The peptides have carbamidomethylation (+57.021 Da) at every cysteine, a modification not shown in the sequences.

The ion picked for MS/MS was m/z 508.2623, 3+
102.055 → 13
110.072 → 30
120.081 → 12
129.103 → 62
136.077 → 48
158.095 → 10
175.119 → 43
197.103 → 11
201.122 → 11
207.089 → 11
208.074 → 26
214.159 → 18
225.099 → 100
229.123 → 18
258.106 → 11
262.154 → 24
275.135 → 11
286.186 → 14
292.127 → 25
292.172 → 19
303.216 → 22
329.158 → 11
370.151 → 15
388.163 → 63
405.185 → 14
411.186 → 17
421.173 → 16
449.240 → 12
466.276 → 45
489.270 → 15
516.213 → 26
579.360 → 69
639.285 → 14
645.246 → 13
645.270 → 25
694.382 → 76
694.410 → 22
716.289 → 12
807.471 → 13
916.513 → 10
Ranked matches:
* SHYQEAIDIYKR [0.99]
Modifications: none; Calculated mass: 1521.7576 Da; Precursor error: +4.9 ppm; Share of listed intensity explained: 68%; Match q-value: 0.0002; Protein match: Intraflagellar transport protein 56 (Ift56, Q8BS45); Taxon: Mus musculus; Observed mass: 1521.765 Da
Peak labels: Imm-E = 102.055 | Imm-H = 110.072 | Imm-Y = 136.077 | y1-NH3 = 158.095 | y1 = 175.119 | a2 = 197.103 | b2-H2O = 207.089 | b2 = 225.099 | internal-QE = 258.106 | y2-NH3 = 286.186 | internal-YQ = 292.127 | y2 = 303.216 | b3-H2O = 370.151 | b3 = 388.163 | internal-YQE = 421.173 | y3 = 466.276 | b4 = 516.213 | y4 = 579.360 | b5 = 645.270 | y5 = 694.382 | b6 = 716.289 | y6 = 807.471

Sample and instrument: The biological material was derived from Mus musculus. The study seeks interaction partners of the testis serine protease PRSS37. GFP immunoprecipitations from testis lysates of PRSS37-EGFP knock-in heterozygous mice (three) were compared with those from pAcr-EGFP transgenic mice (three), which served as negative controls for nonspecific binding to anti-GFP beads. Protease: trypsin. Measured on TripleTOF 5600.